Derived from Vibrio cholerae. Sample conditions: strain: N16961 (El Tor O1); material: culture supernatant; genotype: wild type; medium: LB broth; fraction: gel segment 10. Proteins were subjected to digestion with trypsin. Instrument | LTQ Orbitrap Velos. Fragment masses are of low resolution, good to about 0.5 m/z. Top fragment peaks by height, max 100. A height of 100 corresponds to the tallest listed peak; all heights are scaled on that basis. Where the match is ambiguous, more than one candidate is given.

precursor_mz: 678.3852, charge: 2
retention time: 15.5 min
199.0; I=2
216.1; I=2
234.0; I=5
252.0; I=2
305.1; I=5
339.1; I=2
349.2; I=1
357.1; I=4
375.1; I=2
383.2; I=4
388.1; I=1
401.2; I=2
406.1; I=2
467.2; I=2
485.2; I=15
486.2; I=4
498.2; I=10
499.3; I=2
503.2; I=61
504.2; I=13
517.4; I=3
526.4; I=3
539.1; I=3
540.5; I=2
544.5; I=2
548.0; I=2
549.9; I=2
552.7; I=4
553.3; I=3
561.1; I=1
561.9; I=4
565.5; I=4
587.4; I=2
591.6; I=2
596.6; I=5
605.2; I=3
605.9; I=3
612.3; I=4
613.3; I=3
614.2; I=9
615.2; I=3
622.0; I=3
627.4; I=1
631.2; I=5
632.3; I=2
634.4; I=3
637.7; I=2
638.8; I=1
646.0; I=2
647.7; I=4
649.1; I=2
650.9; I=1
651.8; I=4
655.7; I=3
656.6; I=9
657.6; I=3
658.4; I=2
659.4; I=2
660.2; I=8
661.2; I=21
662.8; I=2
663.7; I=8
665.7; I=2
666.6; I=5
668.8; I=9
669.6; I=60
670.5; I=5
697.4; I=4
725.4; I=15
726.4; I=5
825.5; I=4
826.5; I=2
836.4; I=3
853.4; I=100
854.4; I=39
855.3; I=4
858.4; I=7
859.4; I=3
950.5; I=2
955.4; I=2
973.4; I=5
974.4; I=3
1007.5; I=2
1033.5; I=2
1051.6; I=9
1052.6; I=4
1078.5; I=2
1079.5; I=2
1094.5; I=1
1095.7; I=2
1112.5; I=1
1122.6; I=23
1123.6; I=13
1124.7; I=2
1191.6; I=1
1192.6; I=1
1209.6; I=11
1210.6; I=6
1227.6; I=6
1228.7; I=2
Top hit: LIRDNIQPTASK
Probability: 0.99
PTMs: none
Formula: C58H102N18O19
Calculated mass: 1354.7569 Da
Error: -0.7 ppm
Intensity explained: 67%
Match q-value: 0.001
Species: Vibrio cholerae
Precursor neutral mass: 1354.756 Da
Ion assignments: 234.0 [y(2)]; 305.1 [y(3)]; 503.2 [y(5)]; 631.2 [y(6)]; 858.4 [y(8)]; 973.4 [y(9)]; 383.2 [b(3)]; 498.2 [b(4)]; 612.3 [b(5)]; 725.4 [b(6)]; 853.4 [b(7)]; 1051.6 [b(9)]; 1122.6 [b(10)]; 1209.6 [b(11)]; 485.2 [y(5)-H2O]; 614.2 [y(6)-NH3]; 955.4 [y(9)-H2O]; 836.4 [b(7)-NH3]; 697.4 [a(6)]; 669.6 [parent-H2O²⁺]; 499.3 [b(4) iso1]; 504.2 [y(5) iso1]; 615.2 [y(6)-NH3 iso1]; 632.3 [y(6) iso1]; 854.4 [b(7) iso1]; 859.4 [y(8) iso1]; 974.4 [y(9) iso1]; 1052.6 [b(9) iso1]; 1123.6 [b(10) iso1]; 1210.6 [b(11) iso1]